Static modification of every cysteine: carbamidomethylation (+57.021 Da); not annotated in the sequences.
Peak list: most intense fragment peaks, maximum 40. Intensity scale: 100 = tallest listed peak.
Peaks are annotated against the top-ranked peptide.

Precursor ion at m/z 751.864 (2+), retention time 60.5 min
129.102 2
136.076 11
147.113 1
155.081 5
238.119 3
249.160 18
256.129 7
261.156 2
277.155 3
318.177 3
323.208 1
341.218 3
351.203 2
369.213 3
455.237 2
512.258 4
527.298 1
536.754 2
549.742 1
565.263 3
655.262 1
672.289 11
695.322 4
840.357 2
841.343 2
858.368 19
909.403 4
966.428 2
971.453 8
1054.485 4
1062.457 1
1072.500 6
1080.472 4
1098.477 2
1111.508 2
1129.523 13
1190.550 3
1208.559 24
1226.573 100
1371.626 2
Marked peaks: y1 +K (147.113); y2 +N (261.156); y3 +G (318.177); y4 +H (455.237); y5 +G (512.258); y6 +C (672.289); y7 +W (858.368); y8 +L (971.453); y9 +T (1072.500); y9^2 (536.754); y10 +G (1129.523); y10^2 (565.263); y11 +P (1226.573); y12^2 +Y (695.322); b2 +IY (277.155); y1-H2O (129.102); y6-NH3 (655.262); y7-NH3 (841.343); y9-H2O (1054.485); y10-H2O (1111.508); y11-H2O (1208.559); y12-H2O (1371.626); a2 (249.160); internal PG (155.081); internal PGT-H2O (238.119); internal PGT (256.129); internal PGTL (369.213); Imm-Y (136.076)
Proposed peptide: IYPGTLWCGHGNK 99%
Modified residues: only the fixed ones; Monoisotopic mass: 1501.7136 Da; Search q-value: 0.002; Source protein: Phospholipase A2 (P00630); Protein positions: 35-47; Stretches of unproven order: none

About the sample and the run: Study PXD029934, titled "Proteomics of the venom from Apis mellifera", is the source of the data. The material is from Apis mellifera. Sample conditions: material: crude venom. Digest: trypsin. Which instrument? Q Exactive HF-X.